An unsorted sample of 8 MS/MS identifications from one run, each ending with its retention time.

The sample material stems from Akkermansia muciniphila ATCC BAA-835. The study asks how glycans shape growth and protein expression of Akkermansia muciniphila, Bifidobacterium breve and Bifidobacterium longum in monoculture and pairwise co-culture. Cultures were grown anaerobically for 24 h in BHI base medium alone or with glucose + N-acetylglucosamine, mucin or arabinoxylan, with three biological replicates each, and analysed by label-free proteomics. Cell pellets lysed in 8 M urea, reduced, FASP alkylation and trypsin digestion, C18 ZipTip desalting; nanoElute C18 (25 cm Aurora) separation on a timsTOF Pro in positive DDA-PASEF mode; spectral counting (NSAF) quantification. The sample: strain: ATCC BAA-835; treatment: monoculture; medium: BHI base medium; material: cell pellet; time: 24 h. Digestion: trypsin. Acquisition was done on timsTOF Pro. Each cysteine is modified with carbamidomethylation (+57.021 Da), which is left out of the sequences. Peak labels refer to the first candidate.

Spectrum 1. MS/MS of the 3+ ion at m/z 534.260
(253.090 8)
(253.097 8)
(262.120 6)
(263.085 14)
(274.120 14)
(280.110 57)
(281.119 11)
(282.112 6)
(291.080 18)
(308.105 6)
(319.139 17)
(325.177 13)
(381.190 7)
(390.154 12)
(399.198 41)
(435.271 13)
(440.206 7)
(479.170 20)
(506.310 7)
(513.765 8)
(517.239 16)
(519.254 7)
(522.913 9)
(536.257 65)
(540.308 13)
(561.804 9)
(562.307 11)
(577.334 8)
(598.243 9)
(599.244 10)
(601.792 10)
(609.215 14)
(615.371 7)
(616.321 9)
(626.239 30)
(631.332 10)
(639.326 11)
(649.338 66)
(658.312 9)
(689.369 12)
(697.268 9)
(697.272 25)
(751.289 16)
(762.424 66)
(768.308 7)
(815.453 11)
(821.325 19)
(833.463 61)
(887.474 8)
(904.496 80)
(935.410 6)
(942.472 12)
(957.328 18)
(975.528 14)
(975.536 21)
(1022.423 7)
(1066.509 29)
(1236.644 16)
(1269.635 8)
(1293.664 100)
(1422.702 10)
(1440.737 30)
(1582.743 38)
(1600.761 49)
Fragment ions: 399.198 = y3 +HDK, 536.257 = y4 +H, 649.338 = y5 +L, 325.177 = y5^2, 762.424 = y6 +L, 833.463 = y7 +A, 904.496 = y8 +A, 975.536 = y9 +A, 561.804 = y10^2 +F, 1236.644 = y11 +N, 1293.664 = y12 +G, 1440.737 = y13 +F, 308.105 = b2 +CF, 479.170 = b4 +GN, 626.239 = b5 +F, 697.272 = b6 +A, 768.308 = b7 +A, 601.792 = b11^2, 381.190 = y3-H2O, 631.332 = y5-H2O, 815.453 = y7-H2O, 887.474 = y8-NH3, 609.215 = b5-NH3, 751.289 = b7-NH3, 935.410 = b9-NH3, 280.110 = a2, 598.243 = a5, 1600.761 = prec, 253.090 = int(HD), 262.120 = int(NF), 319.139 = int(FGN), 390.154 = int(HHD), 435.271 = int(ALLH), 562.307 = y10^2 isotope
Candidate sequences:
#1 CFGNFAAALLHHDK - 99%
Retention time: 18.8 min

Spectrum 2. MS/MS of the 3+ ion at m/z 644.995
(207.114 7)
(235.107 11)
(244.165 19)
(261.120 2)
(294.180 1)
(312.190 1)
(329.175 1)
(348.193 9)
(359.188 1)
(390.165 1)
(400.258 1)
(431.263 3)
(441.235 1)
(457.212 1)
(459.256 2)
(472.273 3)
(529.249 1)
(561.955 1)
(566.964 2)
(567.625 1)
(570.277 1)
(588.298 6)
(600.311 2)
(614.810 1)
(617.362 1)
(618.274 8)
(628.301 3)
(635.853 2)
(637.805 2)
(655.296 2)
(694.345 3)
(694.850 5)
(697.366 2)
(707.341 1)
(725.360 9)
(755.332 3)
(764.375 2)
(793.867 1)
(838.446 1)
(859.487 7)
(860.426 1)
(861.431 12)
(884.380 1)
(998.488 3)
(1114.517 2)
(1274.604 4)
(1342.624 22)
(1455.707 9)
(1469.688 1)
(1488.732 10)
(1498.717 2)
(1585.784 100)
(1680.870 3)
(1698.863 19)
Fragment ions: 244.165 = y2 +PK, 359.188 = y3 +D, 472.273 = y4 +I, 764.375 = y6 +YE, 861.431 = y7 +P, 998.488 = y8 +H, 1274.604 = y10 +FE, 637.805 = y10^2, 694.345 = y11^2 +I, 1488.732 = y12 +T, 1585.784 = y13 +P, 1698.863 = y14 +L, 566.964 = y14^3, 235.107 = b2 +SF, 348.193 = b3 +L, 1680.870 = y14-H2O, 207.114 = a2, 261.120 = int(PY), 294.180 = int(LPT-H2O), 312.190 = int(LPT), 390.165 = int(PYE), 459.256 = int(FLPT), 588.298 = int(PTIFE), 618.274 = int(PYEID), 725.360 = int(PTIFEH), 694.850 = y11^2 isotope
Candidate sequences:
#1 SFLPTIFEHPYEIDPK - 99%
Retention time: 22.7 min

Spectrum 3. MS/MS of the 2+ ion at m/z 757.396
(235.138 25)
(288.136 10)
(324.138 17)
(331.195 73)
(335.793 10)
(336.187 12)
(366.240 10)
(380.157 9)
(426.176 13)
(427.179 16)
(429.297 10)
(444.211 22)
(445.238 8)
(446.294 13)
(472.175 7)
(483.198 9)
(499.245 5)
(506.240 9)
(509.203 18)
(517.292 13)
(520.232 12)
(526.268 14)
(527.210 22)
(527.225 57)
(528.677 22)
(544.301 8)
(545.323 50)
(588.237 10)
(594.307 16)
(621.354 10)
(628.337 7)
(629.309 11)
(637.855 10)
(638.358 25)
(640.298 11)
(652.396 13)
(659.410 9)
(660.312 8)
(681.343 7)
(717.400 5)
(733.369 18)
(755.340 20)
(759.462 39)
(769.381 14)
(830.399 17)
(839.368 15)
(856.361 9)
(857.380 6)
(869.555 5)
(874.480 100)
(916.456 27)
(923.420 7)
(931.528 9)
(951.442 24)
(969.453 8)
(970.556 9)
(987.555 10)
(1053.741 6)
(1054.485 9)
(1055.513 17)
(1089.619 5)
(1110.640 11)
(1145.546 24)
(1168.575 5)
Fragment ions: 331.195 = y3 +PSK, 545.323 = y5 +TL, 759.462 = y7 +TL, 874.480 = y8 +D, 987.555 = y9 +L, 637.855 = y11^2 +WT, 426.176 = b3 +(pyro)-QQW, 527.225 = b4 +T, 640.298 = b5 +L, 755.340 = b6 +D, 856.361 = b7 +T, 969.453 = b8 +L, 970.556 = y9-NH3, 509.203 = b4-H2O, 839.368 = b7-NH3, 951.442 = b8-H2O
Candidate sequences:
#1 (pyro)-QQWTLDTLTLPSK - 99%
Retention time: 23.6 min

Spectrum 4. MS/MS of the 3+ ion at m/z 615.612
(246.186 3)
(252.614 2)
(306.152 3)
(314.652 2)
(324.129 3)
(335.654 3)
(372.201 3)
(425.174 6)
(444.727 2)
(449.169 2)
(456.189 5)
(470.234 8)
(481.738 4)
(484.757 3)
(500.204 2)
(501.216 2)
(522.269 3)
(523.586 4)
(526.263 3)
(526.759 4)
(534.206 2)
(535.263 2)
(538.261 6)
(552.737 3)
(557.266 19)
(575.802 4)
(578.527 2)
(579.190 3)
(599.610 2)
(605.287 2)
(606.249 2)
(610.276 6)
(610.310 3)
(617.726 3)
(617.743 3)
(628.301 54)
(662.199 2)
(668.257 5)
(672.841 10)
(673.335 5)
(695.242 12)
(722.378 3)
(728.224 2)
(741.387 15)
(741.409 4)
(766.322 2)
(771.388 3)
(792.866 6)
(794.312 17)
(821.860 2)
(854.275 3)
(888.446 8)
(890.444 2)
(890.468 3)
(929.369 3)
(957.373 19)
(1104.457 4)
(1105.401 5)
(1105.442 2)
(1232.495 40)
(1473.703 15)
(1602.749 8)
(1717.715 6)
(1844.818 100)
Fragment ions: 470.234 = y4, 557.266 = y5 +S, 628.301 = y6 +A, 314.652 = y6^2, 741.387 = y7 +I, 888.446 = y8 +F, 444.727 = y8^2, 526.263 = y9^2 +Y, 575.802 = y10^2 +V, 672.841 = y12^2 +GH, 1473.703 = y13 +E, 1602.749 = y14 +E, 695.242 = b6, 794.312 = b7 +V, 957.373 = b8 +Y, 1104.457 = b9 +F, 792.866 = y14-H2O^2, 1844.818 = prec, 324.129 = int(EGH), 425.174 = int(ASHE)
Candidate sequences:
#1 (pyro)-QMEEGHVYFIASHEGK - 99%
Retention time: 15.6 min

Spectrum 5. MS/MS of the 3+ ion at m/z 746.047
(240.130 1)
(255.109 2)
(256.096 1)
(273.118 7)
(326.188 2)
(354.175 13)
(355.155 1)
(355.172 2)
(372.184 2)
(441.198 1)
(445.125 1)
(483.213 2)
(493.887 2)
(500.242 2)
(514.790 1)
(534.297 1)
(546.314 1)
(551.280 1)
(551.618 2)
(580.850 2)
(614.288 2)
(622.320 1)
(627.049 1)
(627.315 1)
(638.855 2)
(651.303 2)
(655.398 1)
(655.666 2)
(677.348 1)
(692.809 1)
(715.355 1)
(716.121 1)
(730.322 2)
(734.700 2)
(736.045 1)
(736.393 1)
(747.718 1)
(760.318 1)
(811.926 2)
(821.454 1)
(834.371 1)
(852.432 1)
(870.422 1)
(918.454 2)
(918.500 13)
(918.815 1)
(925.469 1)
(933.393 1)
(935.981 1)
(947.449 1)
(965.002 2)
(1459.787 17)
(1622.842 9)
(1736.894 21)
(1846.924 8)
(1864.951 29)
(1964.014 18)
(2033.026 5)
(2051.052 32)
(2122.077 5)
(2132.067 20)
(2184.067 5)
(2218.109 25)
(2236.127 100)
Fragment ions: 821.454 = y7, 918.500 = y8 +P, 1459.787 = y14, 1622.842 = y15 +Y, 811.926 = y15^2, 1736.894 = y16 +N, 1864.951 = y17 +Q, 1964.014 = y18 +V, 2051.052 = y19 +S, 2122.077 = y20 +A, 273.118 = b3 +NAS, 372.184 = b4 +V, 500.242 = b5 +Q, 614.288 = b6 +N, 834.371 = b8 +YG, 514.790 = y9-H2O^2, 1846.924 = y17-H2O, 2033.026 = y19-H2O, 255.109 = b3-H2O, 256.096 = b3-NH3, 354.175 = b4-H2O, 355.155 = b4-NH3, 483.213 = b5-NH3, 760.318 = b7-NH3, 651.303 = b13-NH3^2, 965.002 = b19-H2O^2, 2236.127 = prec
Candidate sequences:
#1 NASVQNYGAGDLKPLFSAIDR - 99%
Retention time: 21.1 min

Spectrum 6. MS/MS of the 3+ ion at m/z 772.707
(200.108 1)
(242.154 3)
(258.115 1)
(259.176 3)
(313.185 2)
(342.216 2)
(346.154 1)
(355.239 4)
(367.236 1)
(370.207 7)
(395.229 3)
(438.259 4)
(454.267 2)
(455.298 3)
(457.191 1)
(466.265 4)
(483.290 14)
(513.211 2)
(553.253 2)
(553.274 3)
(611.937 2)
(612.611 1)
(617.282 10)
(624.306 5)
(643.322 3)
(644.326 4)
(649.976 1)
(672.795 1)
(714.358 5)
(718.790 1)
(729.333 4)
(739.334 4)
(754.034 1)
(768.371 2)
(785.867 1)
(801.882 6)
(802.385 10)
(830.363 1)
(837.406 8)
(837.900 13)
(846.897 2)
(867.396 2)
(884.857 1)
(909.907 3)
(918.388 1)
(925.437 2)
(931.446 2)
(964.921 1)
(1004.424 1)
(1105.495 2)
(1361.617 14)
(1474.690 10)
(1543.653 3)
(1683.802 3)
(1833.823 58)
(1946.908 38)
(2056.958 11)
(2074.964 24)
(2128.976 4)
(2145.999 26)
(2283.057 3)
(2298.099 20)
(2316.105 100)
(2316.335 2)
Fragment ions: 553.274 = y5, 624.306 = y6 +A, 739.334 = y7 +D, 867.396 = y8 +Q, 1105.495 = y10 +TH, 553.253 = y10^2, 617.282 = y11^2 +Q, 1361.617 = y12 +Q, 1474.690 = y13 +I, 801.882 = y14^2 +Q, 837.406 = y15^2 +A, 1833.823 = y16 +C, 1946.908 = y17 +L, 2074.964 = y18 +Q, 2145.999 = y19 +A, 370.207 = b4, 483.290 = b5 +L, 643.322 = b6 +C, 714.358 = b7 +A, 672.795 = y12-NH3^2, 729.333 = y13-NH3^2, 2056.958 = y18-H2O, 2128.976 = y19-NH3, 466.265 = b5-NH3, 837.900 = b15-H2O^2, 455.298 = a5, 2316.105 = prec, 313.185 = int(LAQ), 802.385 = y14^2 isotope
Candidate sequences:
#1 GLAQLCAQIQQTHQDASGSFR - 99%
Retention time: 16.5 min

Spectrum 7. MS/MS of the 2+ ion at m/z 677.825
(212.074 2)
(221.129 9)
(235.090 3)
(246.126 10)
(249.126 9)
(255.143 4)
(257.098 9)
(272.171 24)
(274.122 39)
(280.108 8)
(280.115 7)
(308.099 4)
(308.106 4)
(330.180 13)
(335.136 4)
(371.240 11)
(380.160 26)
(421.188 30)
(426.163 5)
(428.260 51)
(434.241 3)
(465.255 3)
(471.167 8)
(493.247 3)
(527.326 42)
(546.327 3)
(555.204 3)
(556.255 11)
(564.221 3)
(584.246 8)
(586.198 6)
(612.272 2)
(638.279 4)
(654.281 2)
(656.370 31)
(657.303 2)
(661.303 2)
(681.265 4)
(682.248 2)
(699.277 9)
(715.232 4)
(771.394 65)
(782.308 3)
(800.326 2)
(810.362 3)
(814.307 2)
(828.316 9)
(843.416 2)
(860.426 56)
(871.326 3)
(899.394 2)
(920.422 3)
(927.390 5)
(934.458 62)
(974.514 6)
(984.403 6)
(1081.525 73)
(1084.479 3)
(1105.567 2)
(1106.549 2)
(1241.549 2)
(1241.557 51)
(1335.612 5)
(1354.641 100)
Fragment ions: 272.171 = y2 +PR, 371.240 = y3 +V, 428.260 = y4 +G, 527.326 = y5 +V, 656.370 = y6 +E, 771.394 = y7 +D, 934.458 = y8 +Y, 1081.525 = y9 +F, 1241.557 = y10 +C, 274.122 = b2 +LC, 421.188 = b3 +F, 584.246 = b4 +Y, 699.277 = b5 +D, 828.316 = b6 +E, 927.390 = b7 +V, 984.403 = b8 +G, 255.143 = y2-NH3, 612.272 = y10-H2O^2, 681.265 = b5-H2O, 246.126 = a2, 556.255 = a4, 800.326 = a6, 899.394 = a7, 1354.641 = prec, 280.108 = int(CF-CO), 308.106 = int(CF), 426.163 = int(FYD), 471.167 = int(CFY), 555.204 = int(FYDE), 586.198 = int(CFYD)
Candidate sequences:
#1 LCFYDEVGVPR - 99%
Retention time: 18.4 min

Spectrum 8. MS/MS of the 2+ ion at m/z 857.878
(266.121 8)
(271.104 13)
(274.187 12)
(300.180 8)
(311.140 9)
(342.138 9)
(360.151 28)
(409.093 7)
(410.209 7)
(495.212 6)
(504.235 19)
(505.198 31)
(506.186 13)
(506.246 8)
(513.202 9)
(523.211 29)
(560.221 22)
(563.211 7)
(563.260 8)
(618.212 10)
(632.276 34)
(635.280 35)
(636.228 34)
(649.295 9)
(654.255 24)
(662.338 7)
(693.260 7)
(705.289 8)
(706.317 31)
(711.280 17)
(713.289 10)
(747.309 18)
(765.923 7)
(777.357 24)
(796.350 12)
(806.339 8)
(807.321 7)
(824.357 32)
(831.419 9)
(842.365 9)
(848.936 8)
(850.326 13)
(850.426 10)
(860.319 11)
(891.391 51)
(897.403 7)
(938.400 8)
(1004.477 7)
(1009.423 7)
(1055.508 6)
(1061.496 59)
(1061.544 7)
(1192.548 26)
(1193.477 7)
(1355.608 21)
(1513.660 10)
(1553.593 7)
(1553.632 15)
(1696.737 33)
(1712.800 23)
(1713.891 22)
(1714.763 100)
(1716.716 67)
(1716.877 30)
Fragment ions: 274.187 = y2 +VR, 504.235 = y4 +DD, 635.280 = y5 +M, 706.317 = y6 +A, 777.357 = y7 +A, 891.391 = y8 +N, 1004.477 = y9 +I, 1061.496 = y10 +G, 1192.548 = y11 +M, 1355.608 = y12 +Y, 1513.660 = y14 +SA, 360.151 = b4, 523.211 = b5 +Y, 654.255 = b6 +M, 711.280 = b7 +G, 824.357 = b8 +I, 938.400 = b9 +N, 1009.423 = b10 +A, 271.104 = b3-H2O, 342.138 = b4-H2O, 505.198 = b5-H2O, 506.186 = b5-NH3, 693.260 = b7-H2O, 806.339 = b8-H2O, 807.321 = b8-NH3
Candidate sequences:
#1 SNSAYMGINAAMDDVR - 99%
Retention time: 17.5 min